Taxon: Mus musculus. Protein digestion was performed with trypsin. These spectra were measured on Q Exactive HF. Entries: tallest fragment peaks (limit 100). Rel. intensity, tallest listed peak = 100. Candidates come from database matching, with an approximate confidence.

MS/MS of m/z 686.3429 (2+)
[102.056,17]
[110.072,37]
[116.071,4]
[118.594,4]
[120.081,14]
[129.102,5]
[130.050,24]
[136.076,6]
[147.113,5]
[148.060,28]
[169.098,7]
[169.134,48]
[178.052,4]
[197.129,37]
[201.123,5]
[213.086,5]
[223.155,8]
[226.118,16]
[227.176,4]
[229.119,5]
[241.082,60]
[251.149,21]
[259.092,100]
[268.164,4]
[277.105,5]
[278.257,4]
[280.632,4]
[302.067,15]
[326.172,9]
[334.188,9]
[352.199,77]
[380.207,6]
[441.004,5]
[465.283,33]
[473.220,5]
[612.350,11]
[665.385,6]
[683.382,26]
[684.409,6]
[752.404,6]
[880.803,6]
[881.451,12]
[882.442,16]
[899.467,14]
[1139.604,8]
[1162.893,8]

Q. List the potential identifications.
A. TLHIFASEPVEE (confident)

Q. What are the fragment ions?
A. Imm-E 102.056, Imm-H 110.072, Imm-F 120.081, y1-H2O 130.050, y1 148.060, b2-H2O 197.129, internal-VE-CO 201.123, internal-LH-CO 223.155, internal-VE 229.119, internal-LH 251.149, y2-H2O 259.092, y2 277.105, internal-EPV 326.172, b3-H2O 334.188, b3 352.199, b4 465.283, y4 473.220, b5 612.350, b6-H2O 665.385, b6 683.382, b7-H2O 752.404, b8-H2O 881.451, b8 899.467

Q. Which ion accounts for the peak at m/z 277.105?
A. m/z 277.105 is identified as y2, representing the last 2 residues (EE), charge 1+.